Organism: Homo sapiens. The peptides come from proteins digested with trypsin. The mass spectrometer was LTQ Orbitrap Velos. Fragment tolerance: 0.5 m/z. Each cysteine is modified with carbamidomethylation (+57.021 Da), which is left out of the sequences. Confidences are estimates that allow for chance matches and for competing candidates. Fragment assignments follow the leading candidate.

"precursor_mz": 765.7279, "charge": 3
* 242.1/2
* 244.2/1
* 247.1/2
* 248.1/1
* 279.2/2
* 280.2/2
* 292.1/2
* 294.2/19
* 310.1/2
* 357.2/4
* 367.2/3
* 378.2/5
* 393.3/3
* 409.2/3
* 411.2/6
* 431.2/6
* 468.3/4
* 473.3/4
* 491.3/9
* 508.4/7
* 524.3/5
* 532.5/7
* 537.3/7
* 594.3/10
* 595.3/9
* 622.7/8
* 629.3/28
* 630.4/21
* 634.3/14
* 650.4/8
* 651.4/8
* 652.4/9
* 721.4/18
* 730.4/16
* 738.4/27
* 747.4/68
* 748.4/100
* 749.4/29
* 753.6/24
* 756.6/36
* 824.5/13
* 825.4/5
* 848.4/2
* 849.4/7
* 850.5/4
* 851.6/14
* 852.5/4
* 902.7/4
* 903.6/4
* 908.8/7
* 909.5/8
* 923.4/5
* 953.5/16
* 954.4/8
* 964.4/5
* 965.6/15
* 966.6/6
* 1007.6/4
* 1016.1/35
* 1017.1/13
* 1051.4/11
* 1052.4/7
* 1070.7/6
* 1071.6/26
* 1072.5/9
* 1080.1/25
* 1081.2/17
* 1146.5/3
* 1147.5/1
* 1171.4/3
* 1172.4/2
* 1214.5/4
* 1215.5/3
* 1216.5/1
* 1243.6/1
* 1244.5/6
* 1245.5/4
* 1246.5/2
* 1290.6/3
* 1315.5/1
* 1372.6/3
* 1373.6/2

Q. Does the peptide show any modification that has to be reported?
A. Yes, the peptide is modified: a heavy SILAC label on K1, a heavy SILAC label on K19 and a heavy SILAC label on K20.

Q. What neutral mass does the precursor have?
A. Result 2294.162 Da; calc: (m/z − 1.00728) × 3.

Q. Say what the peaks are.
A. y3 (378.2), y4 (491.3), y6 (753.6), y7 (824.5), y8 (953.5), y10 (1244.5), y10^2+ (622.7), y12 (1372.6), y15^2+ (851.6), y17^2+ (965.6), y18^2+ (1016.1), y19^2+ (1080.1), b5 (594.3), b8 (923.4), b10 (1051.4), b11 (1214.5), y4-H2O (473.3), y7 iso1 (825.4), y8 iso1 (954.4), b10 iso1 (1052.4), b11 iso1 (1215.5), y10 iso1 (1245.5), y12 iso1 (1373.6)

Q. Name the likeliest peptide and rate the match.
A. K[Label:13C(6)15N(2)]QTIDNSQGAYQEAFDISK[Label:13C(6)15N(2)]K[Label:13C(6)15N(2)]
Probability: 0.99